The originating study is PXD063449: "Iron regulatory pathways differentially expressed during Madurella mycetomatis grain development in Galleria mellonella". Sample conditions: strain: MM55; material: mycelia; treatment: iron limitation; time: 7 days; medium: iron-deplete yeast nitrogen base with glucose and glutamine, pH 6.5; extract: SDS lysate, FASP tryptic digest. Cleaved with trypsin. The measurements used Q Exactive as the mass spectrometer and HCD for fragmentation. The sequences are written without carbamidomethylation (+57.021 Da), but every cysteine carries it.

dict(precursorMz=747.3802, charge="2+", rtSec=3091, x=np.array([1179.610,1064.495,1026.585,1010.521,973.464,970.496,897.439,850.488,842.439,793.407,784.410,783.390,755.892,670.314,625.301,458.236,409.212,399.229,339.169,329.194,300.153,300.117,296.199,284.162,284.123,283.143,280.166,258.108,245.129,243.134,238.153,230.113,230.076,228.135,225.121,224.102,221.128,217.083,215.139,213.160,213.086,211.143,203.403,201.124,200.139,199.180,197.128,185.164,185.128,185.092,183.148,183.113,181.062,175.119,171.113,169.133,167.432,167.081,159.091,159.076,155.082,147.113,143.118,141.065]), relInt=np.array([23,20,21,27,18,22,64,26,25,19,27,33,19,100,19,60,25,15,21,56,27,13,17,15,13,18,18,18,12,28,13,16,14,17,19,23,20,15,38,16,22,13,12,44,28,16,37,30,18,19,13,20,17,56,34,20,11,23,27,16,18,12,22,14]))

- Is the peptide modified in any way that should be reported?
  No, none to report.

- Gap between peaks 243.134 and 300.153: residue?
  The step is 57.019; glycine (G) has residue mass 57.021 and matches it.

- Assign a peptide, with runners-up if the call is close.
  ELGPSLNLPDEPGR
How sure: 99%

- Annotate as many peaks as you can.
  m/z 175.119: y1
m/z 215.139: a2
m/z 225.121: b2-H2O
m/z 243.134: b2
m/z 284.123: EPG internal
m/z 300.153: b3
m/z 329.194: y3
m/z 458.236: y4
m/z 670.314: y6
m/z 783.390: y7
m/z 897.439: y8
m/z 1010.521: y9